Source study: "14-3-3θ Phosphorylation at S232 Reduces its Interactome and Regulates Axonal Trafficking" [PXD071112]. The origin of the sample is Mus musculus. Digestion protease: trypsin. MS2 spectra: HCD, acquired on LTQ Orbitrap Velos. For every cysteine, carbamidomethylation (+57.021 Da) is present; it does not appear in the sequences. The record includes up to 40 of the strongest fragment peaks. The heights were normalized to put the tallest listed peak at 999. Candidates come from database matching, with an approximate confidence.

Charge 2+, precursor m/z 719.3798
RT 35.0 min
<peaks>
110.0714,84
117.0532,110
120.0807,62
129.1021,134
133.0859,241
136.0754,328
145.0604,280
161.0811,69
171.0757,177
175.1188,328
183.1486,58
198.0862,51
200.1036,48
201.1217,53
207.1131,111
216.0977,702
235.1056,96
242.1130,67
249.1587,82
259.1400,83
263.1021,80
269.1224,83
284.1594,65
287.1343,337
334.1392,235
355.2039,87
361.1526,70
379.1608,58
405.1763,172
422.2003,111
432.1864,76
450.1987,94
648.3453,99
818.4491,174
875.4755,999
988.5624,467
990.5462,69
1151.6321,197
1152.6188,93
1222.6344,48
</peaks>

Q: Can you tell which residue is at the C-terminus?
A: Residue: arginine (R).

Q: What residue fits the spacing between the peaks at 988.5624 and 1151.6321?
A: Observed difference: 163.0697. Matching residue: tyrosine (Y). Residue mass: 163.0633.

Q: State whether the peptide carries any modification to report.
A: None to report.

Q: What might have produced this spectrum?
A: SGAAYIGGICSLLR (high, 99%)

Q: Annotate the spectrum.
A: [(136.0754, "Imm-Y"), (145.0604, "b2"), (175.1188, "y1"), (198.0862, "b3-H2O"), (200.1036, "internal-GAA"), (201.1217, "internal-SL"), (207.1131, "internal-AY-CO"), (216.0977, "b3"), (235.1056, "internal-AY"), (259.1400, "a4"), (269.1224, "b4-H2O"), (287.1343, "b4"), (361.1526, "internal-ICS"), (422.2003, "a5"), (432.1864, "b5-H2O"), (450.1987, "b5"), (648.3453, "y5"), (818.4491, "y7"), (875.4755, "y8"), (988.5624, "y9"), (1151.6321, "y10")]

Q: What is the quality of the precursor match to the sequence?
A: Referenced to the computed m/z of 719.3796, the error is +0.3 ppm.

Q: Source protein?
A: Disintegrin and metalloproteinase domain-containing protein 22 (Adam22, Q9R1V6), residues 338 to 351.